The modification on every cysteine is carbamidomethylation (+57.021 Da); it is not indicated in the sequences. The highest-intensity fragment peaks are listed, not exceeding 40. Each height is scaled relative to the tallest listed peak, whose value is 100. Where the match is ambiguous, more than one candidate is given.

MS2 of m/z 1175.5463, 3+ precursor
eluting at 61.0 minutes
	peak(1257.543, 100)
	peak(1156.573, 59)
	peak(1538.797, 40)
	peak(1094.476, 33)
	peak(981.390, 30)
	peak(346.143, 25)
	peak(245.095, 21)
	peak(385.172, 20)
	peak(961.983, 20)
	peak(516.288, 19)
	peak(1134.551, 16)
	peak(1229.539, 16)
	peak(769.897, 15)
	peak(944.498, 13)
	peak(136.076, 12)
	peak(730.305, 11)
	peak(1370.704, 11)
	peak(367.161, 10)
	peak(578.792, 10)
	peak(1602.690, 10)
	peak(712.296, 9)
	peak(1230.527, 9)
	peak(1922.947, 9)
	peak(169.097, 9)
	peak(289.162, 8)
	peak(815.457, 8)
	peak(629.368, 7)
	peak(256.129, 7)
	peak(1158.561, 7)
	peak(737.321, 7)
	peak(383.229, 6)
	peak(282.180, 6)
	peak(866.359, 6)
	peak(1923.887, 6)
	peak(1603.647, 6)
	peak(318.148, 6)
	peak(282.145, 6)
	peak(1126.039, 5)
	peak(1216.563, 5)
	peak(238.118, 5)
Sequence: RSDSYQEDIYPM[Oxidation]TPGTEPALTPDEWLGGINR
Conf.: fairly high
Mods: oxidation on M12 | Calculated mass: 3523.6202 Da | Matched intensity: 88% | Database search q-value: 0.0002 | Protein: Coronin-2B (Coro2b, Q8BH44) | Position in protein: 360-390 | Species: Mus musculus | Precursor neutral mass: 3523.617 Da | Order taken from the database: R1-Q6, P11-T13, P14-E17, P18-A19, L20-T21, P22-D23, G27-I29, N30-R31
Peak identities: imm. Y (136.08) | internal PA (169.10) | internal TPG-H2O (238.12) | internal PM[Oxidation] (245.10) | internal TPG (256.13) | internal PAL (282.18) | y2 (289.16) | internal PM[Oxidation]T (346.14) | internal PALT (383.23) | internal PGTE (385.17) | y5 (516.29) | y10++ (578.79) | y6 (629.37) | b6 (737.32) | y14++ (769.90) | y7 (815.46) | b7 (866.36) | y8 (944.50) | y18++ (961.98) | b8 (981.39) | b9 (1094.48) | y21-NH3++ (1126.04) | y21++ (1134.55) | y10 (1156.57) | a10 (1229.54) | b10 (1257.54) | y12 (1370.70) | y14 (1538.80) | b13 (1602.69) | y18 (1922.95)

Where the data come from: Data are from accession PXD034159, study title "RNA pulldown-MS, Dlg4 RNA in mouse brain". Sample: Mus musculus. Sample details: material: brain lysate; extract: RNA pulldown eluate (biotin elution). Protein cleavage by trypsin. The mass spectrometer was Q Exactive HF.